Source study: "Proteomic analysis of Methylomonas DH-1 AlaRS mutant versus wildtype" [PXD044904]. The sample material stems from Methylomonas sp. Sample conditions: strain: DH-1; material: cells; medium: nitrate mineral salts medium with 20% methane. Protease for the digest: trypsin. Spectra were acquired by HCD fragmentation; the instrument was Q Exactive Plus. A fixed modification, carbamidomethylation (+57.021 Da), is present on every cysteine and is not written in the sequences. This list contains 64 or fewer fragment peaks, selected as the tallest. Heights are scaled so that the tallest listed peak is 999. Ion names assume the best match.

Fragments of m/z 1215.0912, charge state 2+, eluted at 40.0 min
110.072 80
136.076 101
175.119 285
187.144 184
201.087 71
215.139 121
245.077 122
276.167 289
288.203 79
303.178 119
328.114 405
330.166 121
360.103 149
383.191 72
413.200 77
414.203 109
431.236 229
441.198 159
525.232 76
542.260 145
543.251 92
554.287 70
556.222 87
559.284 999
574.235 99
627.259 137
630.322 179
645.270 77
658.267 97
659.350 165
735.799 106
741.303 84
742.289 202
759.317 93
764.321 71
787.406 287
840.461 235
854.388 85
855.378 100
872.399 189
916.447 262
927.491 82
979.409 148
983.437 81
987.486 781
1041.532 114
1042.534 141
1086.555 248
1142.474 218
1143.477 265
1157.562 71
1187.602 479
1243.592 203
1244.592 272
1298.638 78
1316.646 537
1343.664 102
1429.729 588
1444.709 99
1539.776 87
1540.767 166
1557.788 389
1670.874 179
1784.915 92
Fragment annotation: 175.119 y1 +R, 303.178 y2 +Q, 431.236 y3 +Q, 659.350 y5 +VE, 787.406 y6 +Q, 916.447 y7 +E, 987.486 y8 +A, 1086.555 y9 +V, 1187.602 y10 +T, 1316.646 y11 +E, 1429.729 y12 +L, 1557.788 y13 +Q, 1670.874 y14 +L, 1784.915 y15 +N, 215.139 b2 +TL, 330.166 b3 +D, 574.235 b5 +ED, 645.270 b6 +A, 759.317 b7 +N, 872.399 b8 +L, 543.251 y4-NH3, 1298.638 y11-H2O, 1539.776 y13-H2O, 1540.767 y13-NH3, 441.198 b4-H2O, 556.222 b5-H2O, 627.259 b6-H2O, 741.303 b7-H2O, 742.289 b7-NH3, 854.388 b8-H2O, 855.378 b8-NH3, 983.437 b9-NH3, 187.144 a2, 201.087 int AE, 245.077 int DE, 360.103 int DED
Putative IDs:
1. TLDEDANLQLETVAEQVEQQR, 99%
Modifications: none
Formula: C100H165N29O41
Monoisotopic mass: 2428.1718 Da
Matched intensity: 60%
Bond coverage: 17 of 20
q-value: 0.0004
Residues the ladder does not order: T1-L2, E4-D5, V17-E18